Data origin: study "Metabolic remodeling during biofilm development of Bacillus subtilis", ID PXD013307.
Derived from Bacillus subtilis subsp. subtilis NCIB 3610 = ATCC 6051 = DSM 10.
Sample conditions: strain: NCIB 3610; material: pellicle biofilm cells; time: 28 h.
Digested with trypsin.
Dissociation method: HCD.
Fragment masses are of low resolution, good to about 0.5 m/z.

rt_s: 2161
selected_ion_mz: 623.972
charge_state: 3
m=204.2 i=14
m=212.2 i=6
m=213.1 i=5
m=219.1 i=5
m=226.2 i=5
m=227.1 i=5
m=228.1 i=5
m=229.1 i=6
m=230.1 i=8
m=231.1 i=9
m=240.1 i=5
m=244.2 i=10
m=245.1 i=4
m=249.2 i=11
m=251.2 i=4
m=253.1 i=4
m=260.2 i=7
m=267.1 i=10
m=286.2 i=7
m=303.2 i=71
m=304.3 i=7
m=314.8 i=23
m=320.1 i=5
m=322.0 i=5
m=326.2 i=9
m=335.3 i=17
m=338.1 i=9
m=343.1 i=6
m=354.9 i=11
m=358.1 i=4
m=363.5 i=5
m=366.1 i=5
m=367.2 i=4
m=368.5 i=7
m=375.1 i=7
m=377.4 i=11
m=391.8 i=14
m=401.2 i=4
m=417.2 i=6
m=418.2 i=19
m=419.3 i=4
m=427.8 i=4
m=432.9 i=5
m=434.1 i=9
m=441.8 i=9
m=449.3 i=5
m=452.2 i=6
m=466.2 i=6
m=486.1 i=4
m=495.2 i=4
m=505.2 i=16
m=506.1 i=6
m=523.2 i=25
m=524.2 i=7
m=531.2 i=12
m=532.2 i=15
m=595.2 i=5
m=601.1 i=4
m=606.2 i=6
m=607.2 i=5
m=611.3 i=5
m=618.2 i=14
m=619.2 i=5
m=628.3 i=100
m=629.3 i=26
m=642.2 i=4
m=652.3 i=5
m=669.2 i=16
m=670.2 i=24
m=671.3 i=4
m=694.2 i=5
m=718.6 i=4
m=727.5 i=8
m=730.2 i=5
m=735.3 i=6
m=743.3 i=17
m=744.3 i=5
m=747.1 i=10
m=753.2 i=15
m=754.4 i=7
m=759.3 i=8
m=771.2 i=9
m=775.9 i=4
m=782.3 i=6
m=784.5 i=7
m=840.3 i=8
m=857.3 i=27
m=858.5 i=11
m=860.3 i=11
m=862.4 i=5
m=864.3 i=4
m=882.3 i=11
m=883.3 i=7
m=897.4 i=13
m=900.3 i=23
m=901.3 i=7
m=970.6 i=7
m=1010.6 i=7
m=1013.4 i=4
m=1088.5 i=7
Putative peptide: KDMQDELLDLHDNVGK
Est. probability: 99%
Calculated mass: 1868.8938 Da
Matched intensity: 30%
Protein match: Glycine betaine transport ATP-binding protein OpuAA (opuAA, P46920)
Residues: 206-221
Organism: Bacillus subtilis
Precursor neutral mass: 1868.894 Da
Stretches of unproven order: K1-D2, Q4-D5, G15-K16
Identified fragments: y3 = 303.2, b11²⁺ = 670.2, y11³⁺ = 418.2, y6²⁺ = 335.3, y6 = 669.2, y5 = 532.2, y7²⁺ = 391.8, b5 = 618.2, y2 = 204.2, y8 = 897.4, b7 = 860.3, b2 = 244.2, b6 = 747.1, b3 = 375.1, y3-NH3 = 286.2, y9 = 1010.6, b9 = 1088.5, y4 = 417.2, y7 = 782.3, y6-NH3 = 652.3, b5 iso1 = 619.2, b3-NH3 = 358.1